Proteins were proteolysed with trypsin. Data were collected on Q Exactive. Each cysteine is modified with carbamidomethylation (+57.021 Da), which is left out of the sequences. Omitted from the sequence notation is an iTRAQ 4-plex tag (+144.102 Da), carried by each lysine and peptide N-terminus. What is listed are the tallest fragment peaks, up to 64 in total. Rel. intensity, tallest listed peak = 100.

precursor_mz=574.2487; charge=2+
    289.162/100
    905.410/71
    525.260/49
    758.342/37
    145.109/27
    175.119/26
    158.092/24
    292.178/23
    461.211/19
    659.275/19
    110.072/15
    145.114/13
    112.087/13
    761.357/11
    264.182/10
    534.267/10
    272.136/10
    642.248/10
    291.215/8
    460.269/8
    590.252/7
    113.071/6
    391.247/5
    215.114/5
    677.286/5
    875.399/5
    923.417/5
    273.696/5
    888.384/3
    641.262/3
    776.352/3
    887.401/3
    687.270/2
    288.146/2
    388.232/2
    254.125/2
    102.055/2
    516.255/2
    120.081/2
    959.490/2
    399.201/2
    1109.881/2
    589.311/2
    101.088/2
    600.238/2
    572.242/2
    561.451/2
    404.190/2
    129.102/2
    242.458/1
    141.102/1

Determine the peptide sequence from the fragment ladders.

The neutral mass is 1146.483 Da for the 2+ precursor at m/z 574.2487.

y series, C-terminal end first, starting from the mass of water plus a proton (19.018):
y1 175.119: +156.101 = R
y(n) 289.162: +114.043 = possibly N, or G + G
y(n) 404.190: +115.028 = D
y(n) 461.211: +57.021 = G
y(n) 590.252: +129.041 = E
The gap from the last y ion to the whole peptide (MH+) is 557.24, which corresponds to a gap, left open

The b series goes from the N-terminus, and its starting value is a proton (1.007):
b1 292.178: +291.171 = F with the terminal +144.10
b2 391.247: +99.069 = V

From b 391.247, y 590.252 and the neutral mass: 167.00 = S(+79.97)

Putting the steps together: FVS(ph)EGD[114.043 Da]R. This is not a full sequence.

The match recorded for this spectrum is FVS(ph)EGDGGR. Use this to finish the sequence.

Gap 114.043 -> GG (114.043)
The peptide's calculated mass is 1146.483 Da.

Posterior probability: 99%
Matched peaks: y3 289.162, precursor-H3PO4++ 525.260, y8-H3PO4 758.342, intact tag 145.109, y1 175.119, y1-NH3 158.092, b1 292.178, y5 461.211, y7-H3PO4 659.275, immonium R-NH3 112.087, b6-H3PO4 761.357, a1 264.182, y3-NH3 272.136, b3-H3PO4 460.269, y6 590.252, b2 391.247, y2-NH3 215.114, b8-H3PO4 875.399, immonium E 102.055, immonium F 120.081, b4-H3PO4 589.311, y6-H2O 572.242, y4 404.190